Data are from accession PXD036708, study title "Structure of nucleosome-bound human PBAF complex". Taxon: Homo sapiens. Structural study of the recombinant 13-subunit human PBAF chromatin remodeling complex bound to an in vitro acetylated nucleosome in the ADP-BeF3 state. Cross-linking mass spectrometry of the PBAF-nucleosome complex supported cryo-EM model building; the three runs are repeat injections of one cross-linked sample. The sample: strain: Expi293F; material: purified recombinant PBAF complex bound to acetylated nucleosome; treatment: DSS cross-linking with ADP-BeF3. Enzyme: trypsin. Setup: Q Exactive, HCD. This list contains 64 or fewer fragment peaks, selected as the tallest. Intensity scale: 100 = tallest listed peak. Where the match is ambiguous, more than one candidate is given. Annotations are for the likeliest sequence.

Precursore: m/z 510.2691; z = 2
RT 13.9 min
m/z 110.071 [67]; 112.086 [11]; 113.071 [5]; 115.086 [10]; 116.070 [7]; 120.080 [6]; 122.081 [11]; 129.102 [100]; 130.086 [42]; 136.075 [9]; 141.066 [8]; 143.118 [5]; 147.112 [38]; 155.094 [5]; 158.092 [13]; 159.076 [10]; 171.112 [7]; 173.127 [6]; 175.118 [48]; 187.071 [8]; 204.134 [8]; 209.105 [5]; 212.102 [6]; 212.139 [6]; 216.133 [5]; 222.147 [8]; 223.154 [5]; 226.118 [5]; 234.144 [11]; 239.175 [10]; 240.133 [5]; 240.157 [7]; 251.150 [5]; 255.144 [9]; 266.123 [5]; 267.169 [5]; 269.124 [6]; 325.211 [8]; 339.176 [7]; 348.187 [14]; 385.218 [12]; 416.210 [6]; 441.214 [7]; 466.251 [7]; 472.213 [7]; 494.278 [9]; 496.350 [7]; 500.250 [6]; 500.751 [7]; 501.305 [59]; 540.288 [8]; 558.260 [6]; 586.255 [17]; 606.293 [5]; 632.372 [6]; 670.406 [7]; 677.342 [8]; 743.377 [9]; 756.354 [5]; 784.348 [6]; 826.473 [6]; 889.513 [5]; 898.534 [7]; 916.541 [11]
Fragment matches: y1 175.12, y3 441.21, y4 540.29, y5 677.34, y5^2+ 339.18, y1-17 158.09, b3-18 212.10, H immonium 110.07, R-17 immonium 112.09
Proposed sequence: ATGLHVHER [0.98]
Elemental formula: C43H70N16O13
Theoretical neutral mass: 1018.5308 Da
Explained intensity: 22%
Bonds covered: 4 of 8
From protein: AT-rich interactive domain-containing protein 2 (ARID2, Q68CP9)
Position in protein: 1253-1261
Residues whose order the peaks leave open: A1-L4, H7-E8